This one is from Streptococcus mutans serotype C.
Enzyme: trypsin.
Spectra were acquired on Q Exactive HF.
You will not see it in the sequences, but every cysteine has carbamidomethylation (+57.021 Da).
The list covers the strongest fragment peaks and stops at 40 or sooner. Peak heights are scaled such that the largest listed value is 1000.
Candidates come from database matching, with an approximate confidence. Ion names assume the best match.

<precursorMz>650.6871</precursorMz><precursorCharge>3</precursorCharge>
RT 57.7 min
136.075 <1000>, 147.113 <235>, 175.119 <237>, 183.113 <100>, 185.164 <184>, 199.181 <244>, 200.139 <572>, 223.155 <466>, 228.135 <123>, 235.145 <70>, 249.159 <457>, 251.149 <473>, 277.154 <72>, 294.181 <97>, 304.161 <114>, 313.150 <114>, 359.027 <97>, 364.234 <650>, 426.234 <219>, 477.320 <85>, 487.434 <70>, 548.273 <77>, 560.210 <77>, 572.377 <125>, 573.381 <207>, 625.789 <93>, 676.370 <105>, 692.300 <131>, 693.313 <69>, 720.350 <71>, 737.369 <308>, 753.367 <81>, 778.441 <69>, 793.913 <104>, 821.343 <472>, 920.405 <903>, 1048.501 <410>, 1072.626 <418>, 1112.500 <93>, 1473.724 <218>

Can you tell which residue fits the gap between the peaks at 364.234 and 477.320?
The gap is 113.086, which matches leucine or isoleucine (L/I), residue mass 113.084.

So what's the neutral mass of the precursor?
1949.039 Da [(m/z − 1.00728) × 3].

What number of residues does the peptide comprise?
16 residues in total.

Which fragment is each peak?
| m/z | ion |
|---|---|
| 175.119 | y1 |
| 304.161 | y2 |
| 692.300 | y5 |
| 821.343 | y6 |
| 920.405 | y7 |
| 1048.501 | y8 |
| 1473.724 | y12 |
| 737.369 | y12 2+ |
| 793.913 | y13 2+ |
| 364.234 | b3 |
| 477.320 | b4 |
| 199.181 | a2 |
| 313.150 | internal PTN |
| 426.234 | internal LPTN |

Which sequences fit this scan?
IIHLPTNIKVEMQEER
Conf.: firm, 99%

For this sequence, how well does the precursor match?
-0.5 ppm, based on a calculated m/z of 650.6874.

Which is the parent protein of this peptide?
Peptide chain release factor 1 (prfA, Q8DU64), residues 247 to 262.